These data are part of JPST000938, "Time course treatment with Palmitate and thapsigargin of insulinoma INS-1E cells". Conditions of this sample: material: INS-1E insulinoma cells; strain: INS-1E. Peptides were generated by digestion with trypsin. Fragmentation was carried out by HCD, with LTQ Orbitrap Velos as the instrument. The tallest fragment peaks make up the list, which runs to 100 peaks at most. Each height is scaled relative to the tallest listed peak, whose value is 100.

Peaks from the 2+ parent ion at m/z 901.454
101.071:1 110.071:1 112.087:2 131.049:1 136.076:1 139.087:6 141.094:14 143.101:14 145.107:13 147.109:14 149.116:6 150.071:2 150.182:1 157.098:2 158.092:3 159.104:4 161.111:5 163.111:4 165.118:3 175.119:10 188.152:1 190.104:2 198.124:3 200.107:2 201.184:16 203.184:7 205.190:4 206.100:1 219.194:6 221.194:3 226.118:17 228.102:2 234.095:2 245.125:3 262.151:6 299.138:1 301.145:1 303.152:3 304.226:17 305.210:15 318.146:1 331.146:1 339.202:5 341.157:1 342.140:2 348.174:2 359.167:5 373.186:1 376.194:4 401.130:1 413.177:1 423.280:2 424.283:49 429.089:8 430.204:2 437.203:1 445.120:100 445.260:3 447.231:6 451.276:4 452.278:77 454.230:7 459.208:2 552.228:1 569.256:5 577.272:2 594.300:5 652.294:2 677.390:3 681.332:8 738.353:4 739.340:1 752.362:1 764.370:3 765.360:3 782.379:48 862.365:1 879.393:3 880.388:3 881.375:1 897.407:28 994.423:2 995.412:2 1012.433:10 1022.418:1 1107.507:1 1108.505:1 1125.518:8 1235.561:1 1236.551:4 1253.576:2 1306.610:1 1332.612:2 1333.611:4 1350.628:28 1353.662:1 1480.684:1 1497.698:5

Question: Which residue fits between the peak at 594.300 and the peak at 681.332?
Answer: For a gap of 87.032, the match is serine (S), with residue mass 87.032.

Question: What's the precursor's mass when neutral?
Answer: M = (m/z − 1.00728) × 2 = 1800.893 Da.

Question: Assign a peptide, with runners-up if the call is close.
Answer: [iTRAQ8plex]-FPQLDDTSFANSR
P(correct): 0.99
Other candidates: none found

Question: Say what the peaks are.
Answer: y1 175.119; y2 262.151; y3 376.194; y4 447.231; y5 594.300; y6 681.332; y7 782.379; y8 897.407; y9 1012.433; y10 1125.518; y11 1253.576; y12 1350.628; b1 452.278; b3 677.390; y1-NH3 158.092; y2-NH3 245.125; y3-NH3 359.167; y4-NH3 430.204; y5-NH3 577.272; y7-H2O 764.370; y8-H2O 879.393; y9-H2O 994.423; y9-NH3 995.412; y10-H2O 1107.507; y11-H2O 1235.561; y11-NH3 1236.551; y12-H2O 1332.612; y12-NH3 1333.611; a1 424.283; internal PQ-CO 198.124; internal PQ 226.118; internal PQL 339.202; internal PQLD 454.230; internal PQLDD 569.256; imm. Q 101.071; imm. R-NH3 112.087; cleaved tag 305.210; y7-H2O isotope 765.360; y8-H2O isotope 880.388; y10-H2O isotope 1108.505

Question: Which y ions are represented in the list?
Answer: y1, y2, y3, y4, y5, y6, y7, y8, y9, y10, y11 and y12.

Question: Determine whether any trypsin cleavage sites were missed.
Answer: There are none.

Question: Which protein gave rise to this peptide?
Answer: Fatty acid synthase (Fasn, P12785, Rattus norvegicus), residues 1706 to 1718.

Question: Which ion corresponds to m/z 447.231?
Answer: Peak at m/z 447.231, assigned y4: the last 4 residues (ANSR), charge 1+.